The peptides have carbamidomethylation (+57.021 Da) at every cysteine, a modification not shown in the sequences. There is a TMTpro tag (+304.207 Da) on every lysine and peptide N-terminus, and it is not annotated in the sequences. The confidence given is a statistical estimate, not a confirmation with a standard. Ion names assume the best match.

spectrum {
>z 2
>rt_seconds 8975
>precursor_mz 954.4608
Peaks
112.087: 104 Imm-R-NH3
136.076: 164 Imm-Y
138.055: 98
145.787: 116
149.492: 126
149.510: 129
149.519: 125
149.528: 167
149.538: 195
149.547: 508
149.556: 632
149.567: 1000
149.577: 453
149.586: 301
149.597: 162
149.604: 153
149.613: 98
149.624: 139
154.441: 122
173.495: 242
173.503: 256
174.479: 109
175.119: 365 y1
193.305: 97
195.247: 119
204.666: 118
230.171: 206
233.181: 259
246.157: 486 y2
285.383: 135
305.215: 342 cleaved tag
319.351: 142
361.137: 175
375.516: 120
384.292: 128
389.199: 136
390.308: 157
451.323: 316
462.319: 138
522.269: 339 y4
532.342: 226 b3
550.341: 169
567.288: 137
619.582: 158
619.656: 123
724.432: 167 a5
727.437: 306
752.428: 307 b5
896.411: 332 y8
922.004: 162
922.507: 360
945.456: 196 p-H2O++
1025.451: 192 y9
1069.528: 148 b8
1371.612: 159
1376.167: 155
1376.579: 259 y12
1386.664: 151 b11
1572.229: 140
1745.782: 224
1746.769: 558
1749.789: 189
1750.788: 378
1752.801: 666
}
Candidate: GGLGYMEGTSEFEAR, near certain, 99%
Modified residues: only the fixed ones | Calculated mass: 1906.9056 Da | Error: +0.8 ppm | Matched intensity: 25% | Bond coverage: 8 of 14 | Protein: Tyrosine-protein kinase BAZ1B (Baz1b, Q9Z277) | Protein positions: 1069-1083 | Order not fixed by the main ion series: G1-L3, G4-Y5, T9-E11, F12-E13

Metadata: The sample material stems from Mus musculus. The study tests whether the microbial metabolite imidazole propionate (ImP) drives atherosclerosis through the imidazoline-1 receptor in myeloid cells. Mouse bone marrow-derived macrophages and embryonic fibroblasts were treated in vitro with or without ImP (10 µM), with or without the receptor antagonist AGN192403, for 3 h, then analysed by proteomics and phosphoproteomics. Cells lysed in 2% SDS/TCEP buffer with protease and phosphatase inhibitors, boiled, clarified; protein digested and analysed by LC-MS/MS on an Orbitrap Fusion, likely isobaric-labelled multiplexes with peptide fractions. Proteins were subjected to digestion with trypsin. Acquired on Orbitrap Fusion with HCD.